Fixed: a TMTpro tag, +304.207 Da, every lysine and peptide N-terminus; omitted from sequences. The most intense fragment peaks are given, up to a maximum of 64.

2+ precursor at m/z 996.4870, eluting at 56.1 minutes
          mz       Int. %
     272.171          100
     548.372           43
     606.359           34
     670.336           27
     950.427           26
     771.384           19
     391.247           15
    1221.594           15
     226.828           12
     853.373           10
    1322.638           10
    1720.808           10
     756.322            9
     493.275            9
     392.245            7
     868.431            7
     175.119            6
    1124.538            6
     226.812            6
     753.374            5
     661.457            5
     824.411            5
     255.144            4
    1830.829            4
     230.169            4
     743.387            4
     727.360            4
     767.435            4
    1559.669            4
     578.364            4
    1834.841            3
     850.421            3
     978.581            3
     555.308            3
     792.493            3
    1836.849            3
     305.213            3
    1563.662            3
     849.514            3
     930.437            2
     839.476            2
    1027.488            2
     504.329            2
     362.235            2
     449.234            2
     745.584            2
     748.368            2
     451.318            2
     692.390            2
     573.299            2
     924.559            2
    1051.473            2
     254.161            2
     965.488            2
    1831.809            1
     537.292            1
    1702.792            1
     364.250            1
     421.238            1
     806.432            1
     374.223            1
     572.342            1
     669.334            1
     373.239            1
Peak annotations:
y1 +R 175.12
y2 +P 272.17
y5 +VSD 573.30
y8 +PME 930.44
y9 +P 1027.49
y10 +P 1124.54
y11 +P 1221.59
y12 +T 1322.64
b1 +S 392.25
b2 +Y 555.31
b3 +D 670.34
b4 +T 771.38
b5 +P 868.43
b6 +P 965.49
b13 1720.81
y2-H2O 254.16
y2-NH3 255.14
b4-H2O 753.37
b5-H2O 850.42
b13-H2O 1702.79
a1 364.25
a4 743.39
whole tag 305.21
Peptide matches:
1) SYDTPPPPMEVSDPR [secure]
Modified residues: only the fixed ones; Elemental formula: C81[13C]7H135N19[15N]2O29S; Monoisotopic mass: 1990.9631 Da; Explained intensity: 50%; Bonds covered: 10 of 14; Source protein: 2,3-bisphosphoglycerate-dependent phosphoglycerate mutase (gpmA, Q6MJP3); Position in protein: 116-130; Protein's organism: Bdellovibrio bacteriovorus; Observed mass: 1990.959 Da

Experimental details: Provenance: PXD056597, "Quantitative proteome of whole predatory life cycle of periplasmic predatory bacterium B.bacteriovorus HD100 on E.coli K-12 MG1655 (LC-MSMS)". The analysed material came from Bdellovibrio bacteriovorus HD100. The sample: strain: HD100 and K-12 MG1655; material: cell pellet; genotype: wild type; medium: Ca/HEPES buffer. Proteins were proteolysed with trypsin. Measurements were performed with Orbitrap Fusion Lumos as the instrument.